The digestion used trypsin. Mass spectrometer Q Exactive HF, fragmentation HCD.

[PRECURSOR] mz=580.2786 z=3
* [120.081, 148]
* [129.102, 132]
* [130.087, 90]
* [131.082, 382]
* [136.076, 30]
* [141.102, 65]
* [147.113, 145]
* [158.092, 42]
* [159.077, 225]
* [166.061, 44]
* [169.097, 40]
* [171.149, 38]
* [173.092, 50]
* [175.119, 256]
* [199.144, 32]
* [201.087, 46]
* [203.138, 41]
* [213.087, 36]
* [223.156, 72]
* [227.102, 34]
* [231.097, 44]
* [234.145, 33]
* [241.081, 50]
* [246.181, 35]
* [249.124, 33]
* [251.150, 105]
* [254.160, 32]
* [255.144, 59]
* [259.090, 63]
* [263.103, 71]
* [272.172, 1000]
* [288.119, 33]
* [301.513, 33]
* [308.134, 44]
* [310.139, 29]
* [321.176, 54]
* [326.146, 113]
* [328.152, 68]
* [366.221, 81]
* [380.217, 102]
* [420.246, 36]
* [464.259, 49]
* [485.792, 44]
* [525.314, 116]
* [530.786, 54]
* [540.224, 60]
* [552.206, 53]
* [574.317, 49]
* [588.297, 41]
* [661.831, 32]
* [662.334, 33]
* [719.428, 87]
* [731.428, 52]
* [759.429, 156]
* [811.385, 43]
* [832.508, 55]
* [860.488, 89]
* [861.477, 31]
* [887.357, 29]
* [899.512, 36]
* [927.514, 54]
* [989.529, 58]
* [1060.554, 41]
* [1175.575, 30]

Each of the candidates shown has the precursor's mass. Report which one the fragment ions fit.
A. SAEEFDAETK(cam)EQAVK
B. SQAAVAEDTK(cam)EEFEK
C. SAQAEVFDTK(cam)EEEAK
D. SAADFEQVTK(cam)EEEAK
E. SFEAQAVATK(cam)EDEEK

Candidate A, SAEEFDAETK(cam)EQAVK. Ion matches (b and y): 14 for A, 1 for B, 2 for C, 2 for D and 1 for E.

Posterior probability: 0.90
Peak assignments: 131.082: a2; 159.077: b2; 759.429: y6; 120.081: F immonium; 147.113: y1; 129.102: y1-H2O; 380.217: y6++; 130.087: y1-NH3; 860.488: y7; 989.529: y8; 530.786: y9++; 574.317: y5; 1060.554: y9; 588.297: y10++; 246.181: y2; 288.119: b3; 662.334: y11++ M+1; 661.831: y11++; 1175.575: y10